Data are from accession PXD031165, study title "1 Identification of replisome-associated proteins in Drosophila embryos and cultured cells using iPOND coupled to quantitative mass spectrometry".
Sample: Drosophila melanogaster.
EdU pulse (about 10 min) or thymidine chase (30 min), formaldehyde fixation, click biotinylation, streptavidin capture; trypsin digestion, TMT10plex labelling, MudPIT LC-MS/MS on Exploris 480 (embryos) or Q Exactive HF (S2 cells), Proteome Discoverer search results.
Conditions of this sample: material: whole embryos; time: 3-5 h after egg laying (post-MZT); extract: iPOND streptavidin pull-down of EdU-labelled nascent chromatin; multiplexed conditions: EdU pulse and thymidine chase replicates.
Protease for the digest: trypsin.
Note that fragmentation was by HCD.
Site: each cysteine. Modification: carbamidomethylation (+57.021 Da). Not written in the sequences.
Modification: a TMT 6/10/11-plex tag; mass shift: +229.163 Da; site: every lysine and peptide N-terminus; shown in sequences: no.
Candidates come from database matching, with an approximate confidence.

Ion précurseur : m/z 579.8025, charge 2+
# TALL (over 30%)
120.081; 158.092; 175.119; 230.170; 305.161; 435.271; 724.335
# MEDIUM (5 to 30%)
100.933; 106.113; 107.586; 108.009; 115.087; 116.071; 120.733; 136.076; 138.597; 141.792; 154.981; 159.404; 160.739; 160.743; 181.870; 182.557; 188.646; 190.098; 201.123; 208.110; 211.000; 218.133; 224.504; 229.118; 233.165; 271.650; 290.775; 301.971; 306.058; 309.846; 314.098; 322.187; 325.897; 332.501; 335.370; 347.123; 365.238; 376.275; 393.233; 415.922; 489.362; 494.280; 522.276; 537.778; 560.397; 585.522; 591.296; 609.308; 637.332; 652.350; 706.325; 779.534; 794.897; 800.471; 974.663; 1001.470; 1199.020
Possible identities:
  YESDLFR	almost certain
Chemical formula: C50[13C]4H80N11[15N]O16
Calculated monoisotopic mass: 1157.5920 Da
Precursor mass error: -1.3 ppm
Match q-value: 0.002
Protein: DNA replication licensing factor Mcm2 (Mcm2, P49735)
Residues: 858-864
Cleavage: one end was not made by the enzyme
Identified fragments: 120.081 -> immonium F, 136.076 -> immonium Y, 158.092 -> y1-NH3, 175.119 -> y1, 201.123 -> internal DL-CO, 229.118 -> internal DL, 230.170 -> intact tag, 305.161 -> y2-NH3, 322.187 -> y2, 365.238 -> a1, 393.233 -> b1, 435.271 -> y3, 494.280 -> a2, 522.276 -> b2, 591.296 -> b3-H2O, 609.308 -> b3, 637.332 -> y5, 706.325 -> b4-H2O, 724.335 -> b4